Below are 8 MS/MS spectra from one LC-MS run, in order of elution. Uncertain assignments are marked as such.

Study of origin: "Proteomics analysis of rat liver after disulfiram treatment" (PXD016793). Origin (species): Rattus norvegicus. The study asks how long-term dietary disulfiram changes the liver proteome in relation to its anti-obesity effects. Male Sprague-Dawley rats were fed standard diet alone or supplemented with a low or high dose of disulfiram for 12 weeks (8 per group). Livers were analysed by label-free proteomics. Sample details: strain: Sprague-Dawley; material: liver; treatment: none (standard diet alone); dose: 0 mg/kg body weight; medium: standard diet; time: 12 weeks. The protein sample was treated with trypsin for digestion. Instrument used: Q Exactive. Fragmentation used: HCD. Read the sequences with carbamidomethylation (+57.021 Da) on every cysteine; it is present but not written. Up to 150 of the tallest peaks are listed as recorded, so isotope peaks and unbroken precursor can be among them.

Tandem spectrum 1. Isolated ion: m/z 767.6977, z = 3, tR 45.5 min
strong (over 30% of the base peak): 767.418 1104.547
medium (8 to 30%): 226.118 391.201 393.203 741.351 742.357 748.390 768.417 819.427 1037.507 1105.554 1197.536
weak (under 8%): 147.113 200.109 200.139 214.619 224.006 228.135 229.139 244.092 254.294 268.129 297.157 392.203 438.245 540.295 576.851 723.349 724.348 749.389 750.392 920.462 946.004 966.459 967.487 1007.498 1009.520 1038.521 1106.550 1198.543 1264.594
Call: KGEQGGPSPQACPSTAGEATSGVK [highly likely, 90%]
Mods: only the fixed ones
Molecular formula: C93H153N29O37S
Error: +0.4 ppm
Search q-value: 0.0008
Source protein: Translation initiation factor eIF2B subunit delta (Eif2b4, Q63186)
Assignments:
- y12, 1104.547
- b8, 741.351
- y12 isotope, 1105.554
- int. PQ, 226.118
- y8, 748.390
- b11, 1037.507
- y9, 819.427
- b12, 1197.536
- b8 isotope, 742.357
- y12 2nd isotope, 1106.550
- y10, 920.462
- b12 isotope, 1198.543
- b10, 966.459
- y8 isotope, 749.389
- y11, 1007.498
- y13, 1264.594
- b3-H2O, 297.157
- b8-H2O, 723.349
- y1, 147.113
- b8-H2O isotope, 724.348

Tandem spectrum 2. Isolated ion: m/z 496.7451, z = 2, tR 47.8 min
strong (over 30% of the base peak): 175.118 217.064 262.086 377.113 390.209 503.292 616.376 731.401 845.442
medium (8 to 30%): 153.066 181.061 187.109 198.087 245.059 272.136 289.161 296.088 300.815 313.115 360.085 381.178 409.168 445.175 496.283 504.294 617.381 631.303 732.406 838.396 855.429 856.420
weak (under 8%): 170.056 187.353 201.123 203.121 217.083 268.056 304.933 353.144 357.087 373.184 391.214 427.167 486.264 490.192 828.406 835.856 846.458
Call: M[+15.9949]NDLLTNR [almost certain, 99%]
Mods: oxidation on M1
Molecular formula: C39H69N13O15S
Error: -0.0 ppm
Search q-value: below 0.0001
Assignments:
- y4, 503.292
- y3, 390.209
- y5, 616.376
- y6, 731.401
- b3, 377.113
- b2, 262.086
- y1, 175.118
- y7, 845.442
- y2, 289.161
- y6 isotope, 732.406
- b2-CH4SO, 198.087
- y4 isotope, 504.294
- b3-NH3, 360.085
- y5 isotope, 617.381
- b3-CH4SO, 313.115
- b2-NH3, 245.059
- y2-NH3, 272.136
- b4, 490.192
- y3 isotope, 391.214
- y4-NH3, 486.264
- y3-NH3, 373.184

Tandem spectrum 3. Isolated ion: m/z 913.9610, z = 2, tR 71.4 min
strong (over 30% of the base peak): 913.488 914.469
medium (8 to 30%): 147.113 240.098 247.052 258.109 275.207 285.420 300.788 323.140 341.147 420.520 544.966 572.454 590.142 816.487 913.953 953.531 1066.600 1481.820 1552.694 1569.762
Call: EQTEDSALHGIEELKK [highly likely, 90%]
Mods: none
Molecular formula: C77H127N21O30
Error: +0.9 ppm
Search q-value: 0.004
Source protein: Glucokinase regulatory protein (Gckr, Q07071)
Assignments:
- y8, 953.531
- y7, 816.487
- b14, 1552.694
- b2, 258.109
- b3-H2O, 341.147
- b2-H2O, 240.098
- y2, 275.207
- y1, 147.113

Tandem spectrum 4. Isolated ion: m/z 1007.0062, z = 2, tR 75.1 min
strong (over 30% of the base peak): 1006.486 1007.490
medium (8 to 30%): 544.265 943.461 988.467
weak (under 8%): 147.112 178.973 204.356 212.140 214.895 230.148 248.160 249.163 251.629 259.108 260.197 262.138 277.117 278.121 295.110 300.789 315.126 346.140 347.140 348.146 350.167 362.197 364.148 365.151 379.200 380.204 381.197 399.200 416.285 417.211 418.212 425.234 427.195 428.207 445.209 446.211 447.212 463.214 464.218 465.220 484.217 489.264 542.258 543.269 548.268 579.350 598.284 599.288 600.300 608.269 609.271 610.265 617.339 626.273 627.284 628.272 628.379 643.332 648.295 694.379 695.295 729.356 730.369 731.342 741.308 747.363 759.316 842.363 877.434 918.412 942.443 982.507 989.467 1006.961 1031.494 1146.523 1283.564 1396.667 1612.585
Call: KFNQVLHDIGENEGGIDK [highly likely, 90%]
Mods: none
Molecular formula: C87H137N25O30
Error: +0.8 ppm
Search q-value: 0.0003
Source protein: 1,4-alpha-glucan branching enzyme (Gbe1, A0A0G2JTB2)
Assignments:
- y1, 147.112
- y13, 1396.667
- b8, 982.507
- y6-H2O, 600.300
- y5, 489.264
- y9, 918.412
- y2, 262.138
- y10, 1031.494
- y11, 1146.523
- b5, 617.339

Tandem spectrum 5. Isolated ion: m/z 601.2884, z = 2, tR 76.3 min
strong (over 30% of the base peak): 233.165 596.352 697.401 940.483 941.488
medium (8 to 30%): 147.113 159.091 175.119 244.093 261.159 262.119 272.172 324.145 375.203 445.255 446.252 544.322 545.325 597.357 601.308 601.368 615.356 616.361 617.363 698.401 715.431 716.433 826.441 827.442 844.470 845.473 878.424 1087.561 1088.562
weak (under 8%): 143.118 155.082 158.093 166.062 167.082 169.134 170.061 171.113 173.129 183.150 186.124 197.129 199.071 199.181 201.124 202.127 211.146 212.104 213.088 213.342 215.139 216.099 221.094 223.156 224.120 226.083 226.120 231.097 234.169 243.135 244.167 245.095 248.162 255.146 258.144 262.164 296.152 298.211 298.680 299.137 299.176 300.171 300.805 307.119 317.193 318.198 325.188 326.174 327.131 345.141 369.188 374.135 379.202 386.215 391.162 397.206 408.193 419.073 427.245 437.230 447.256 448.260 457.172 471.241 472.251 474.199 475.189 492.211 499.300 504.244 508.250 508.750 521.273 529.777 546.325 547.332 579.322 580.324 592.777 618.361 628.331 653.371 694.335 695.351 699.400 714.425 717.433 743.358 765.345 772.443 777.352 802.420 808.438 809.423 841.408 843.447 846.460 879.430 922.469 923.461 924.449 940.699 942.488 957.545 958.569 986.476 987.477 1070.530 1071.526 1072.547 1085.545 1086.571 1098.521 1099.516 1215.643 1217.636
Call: WHLEDLCTK [highly likely, 90%]
Mods: only the fixed ones
Molecular formula: C53H80N14O16S
Error: +2.1 ppm
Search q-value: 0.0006
Assignments:
- b2, 324.145
- y7, 878.424
- W immonium, 159.091
- y1, 147.113
- y8++, 508.250
- y6, 765.345
- precursor-NH3++, 592.777
- y3-NH3, 391.162
- y3, 408.193
- y4, 521.273
- y7 isotope, 879.430
- y2, 248.162
- y8++ isotope, 508.750
- b3, 437.230
- y4-NH3, 504.244
- a2, 296.152

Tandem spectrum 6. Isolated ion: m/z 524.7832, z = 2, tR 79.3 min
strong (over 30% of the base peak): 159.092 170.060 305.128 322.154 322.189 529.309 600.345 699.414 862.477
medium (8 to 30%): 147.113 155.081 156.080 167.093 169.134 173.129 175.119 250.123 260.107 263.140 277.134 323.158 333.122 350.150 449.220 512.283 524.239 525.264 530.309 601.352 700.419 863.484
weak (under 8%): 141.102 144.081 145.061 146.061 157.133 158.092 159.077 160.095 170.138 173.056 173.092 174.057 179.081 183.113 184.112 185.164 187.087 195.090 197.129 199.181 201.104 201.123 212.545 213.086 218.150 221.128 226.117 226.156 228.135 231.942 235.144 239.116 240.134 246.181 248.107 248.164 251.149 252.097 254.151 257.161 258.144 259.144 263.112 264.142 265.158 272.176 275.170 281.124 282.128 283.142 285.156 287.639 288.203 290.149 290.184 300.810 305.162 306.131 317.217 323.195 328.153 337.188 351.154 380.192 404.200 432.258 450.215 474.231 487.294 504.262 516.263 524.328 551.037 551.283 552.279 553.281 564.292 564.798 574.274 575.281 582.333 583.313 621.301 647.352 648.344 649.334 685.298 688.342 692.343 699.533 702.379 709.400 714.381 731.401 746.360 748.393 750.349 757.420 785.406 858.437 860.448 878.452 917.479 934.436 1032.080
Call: WYVAPGVTR [almost certain, 99%]
Mods: none
Molecular formula: C50H73N13O12
Error: +1.6 ppm
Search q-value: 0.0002
Source protein: Bile acid-CoA:amino acid N-acyltransferase (Baat, Q63276)
Assignments:
- y7, 699.414
- a2, 322.154
- y5, 529.309
- y6, 600.345
- W immonium, 159.092
- y8, 862.477
- y1, 175.119
- b2, 350.150
- int. VT-CO, 173.129
- y7 isotope, 700.419
- int. PG, 155.081
- int. YV, 263.140
- y8 isotope, 863.484
- y6 isotope, 601.352
- y5 isotope, 530.309
- a2 isotope, 323.158
- y5-NH3, 512.283
- b3, 449.220
- int. VT, 201.123
- y4, 432.258
- y1-NH3, 158.092
- int. PGV, 254.151
- b2 isotope, 351.154
- W immonium isotope, 160.095
- int. GVT, 258.144
- int. YV isotope, 264.142
- int. GVT-H2O, 240.134
- y6-H2O, 582.333
- int. VT-H2O, 183.113
- y5++, 265.158
- int. APG, 226.117
- int. YV-CO, 235.144

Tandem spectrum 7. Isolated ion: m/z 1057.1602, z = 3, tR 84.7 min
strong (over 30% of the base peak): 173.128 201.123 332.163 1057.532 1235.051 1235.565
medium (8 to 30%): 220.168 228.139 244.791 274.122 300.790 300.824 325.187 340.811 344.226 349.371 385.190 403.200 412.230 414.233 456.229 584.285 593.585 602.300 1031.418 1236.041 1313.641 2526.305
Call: SIMAAAGVPVVEGYHGNDQSDECLKEHAGK [about even, 60%]
Assignments:
- a2, 173.128
- b2, 201.123
- b3, 332.163
- y22++, 1235.051
- b4-H2O, 385.190
- b7-H2O, 584.285
- b5-H2O, 456.229
- y4, 412.230
- int. CL, 274.122
- b4, 403.200
- b7, 602.300
- int. AGVP, 325.187

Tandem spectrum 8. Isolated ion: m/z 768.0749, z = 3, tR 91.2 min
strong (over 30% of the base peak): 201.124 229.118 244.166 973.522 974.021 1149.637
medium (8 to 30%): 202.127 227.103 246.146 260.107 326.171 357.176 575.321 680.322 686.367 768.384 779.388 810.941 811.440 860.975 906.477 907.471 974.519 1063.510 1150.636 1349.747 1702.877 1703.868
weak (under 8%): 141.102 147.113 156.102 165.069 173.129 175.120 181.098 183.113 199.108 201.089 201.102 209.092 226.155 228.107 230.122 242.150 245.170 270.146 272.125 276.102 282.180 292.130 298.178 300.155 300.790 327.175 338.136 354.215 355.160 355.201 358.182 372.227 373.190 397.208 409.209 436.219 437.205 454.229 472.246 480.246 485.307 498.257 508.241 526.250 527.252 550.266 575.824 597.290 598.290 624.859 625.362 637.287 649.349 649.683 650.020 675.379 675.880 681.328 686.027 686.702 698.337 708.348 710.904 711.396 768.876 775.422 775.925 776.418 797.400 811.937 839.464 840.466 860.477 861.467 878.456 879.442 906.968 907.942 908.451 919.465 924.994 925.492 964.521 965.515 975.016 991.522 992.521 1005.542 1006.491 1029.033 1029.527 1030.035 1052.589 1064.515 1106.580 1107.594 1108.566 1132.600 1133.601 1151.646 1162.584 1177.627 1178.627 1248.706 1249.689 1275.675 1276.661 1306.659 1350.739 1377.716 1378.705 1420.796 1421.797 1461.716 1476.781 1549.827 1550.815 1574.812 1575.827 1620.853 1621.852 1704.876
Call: DIQPEVAEATVPGRPGAELQPK [almost certain, 99%]
Mods: none
Molecular formula: C100H164N28O34
Error: +2.8 ppm
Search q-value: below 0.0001
Source protein: Mitochondrial proton/calcium exchanger protein (Letm1, Q5XIN6)
Assignments:
- a2, 201.124
- y11, 1149.637
- y2, 244.166
- y19++, 973.522
- y19++ isotope, 974.021
- b2, 229.118
- int. PE, 227.103
- y11 isotope, 1150.636
- y19++ 2nd isotope, 974.519
- b3, 357.176
- int. PEV, 326.171
- y16++ isotope, 811.440
- y16++, 810.941
- y13, 1349.747
- a2 isotope, 202.127
- y11++, 575.321
- y17++ isotope, 860.975
- int. PEVAE, 526.250
- y14++, 710.904
- y15++, 775.422
- int. PEVAEA, 597.290
- int. PE-CO, 199.108
- y19++ 3rd isotope, 975.016
- y14, 1420.796
- y11 2nd isotope, 1151.646
- b4, 454.229
- b4-NH3, 437.205
- y17++, 860.477
- y2-H2O, 226.155
- int. PEVA, 397.208
- y1, 147.113
- y12, 1248.706
- y15++ isotope, 775.925
- y8, 839.464
- y14 isotope, 1421.797
- y13++, 675.379
- y19+++ isotope, 649.683
- y15, 1549.827
- y19+++, 649.349
- y11-NH3, 1132.600
- b2 isotope, 230.122
- y2 isotope, 245.170
- y11++ isotope, 575.824
- y20-NH3++ isotope, 1029.527
- int. QPE, 355.160
- y16, 1620.853
- y4, 485.307
- y18++ isotope, 925.492
- int. PEV isotope, 327.175
- b3 isotope, 358.182
- y20-NH3++, 1029.033
- y16++ 2nd isotope, 811.937
- y13++ isotope, 675.880
- y3-NH3, 355.201
- y16 isotope, 1621.852
- int. TVP, 298.178
- y19-H2O++, 964.521
- y20-NH3++ 2nd isotope, 1030.035
- y19+++ 2nd isotope, 650.020
- y3-H2O, 354.215
- int. PE-H2O, 209.092
- int. PEVAEA isotope, 598.290
- y12++ isotope, 625.362
- y11-NH3 isotope, 1133.601
- int. AEA, 272.125
- int. IQ, 242.150
- int. EVA, 300.155
- y12++, 624.859
- y8 isotope, 840.466
- y18++, 924.994
- y10, 1052.589
- y3, 372.227
- int. PE isotope, 228.107
- b4-H2O, 436.219
- int. PEVAE isotope, 527.252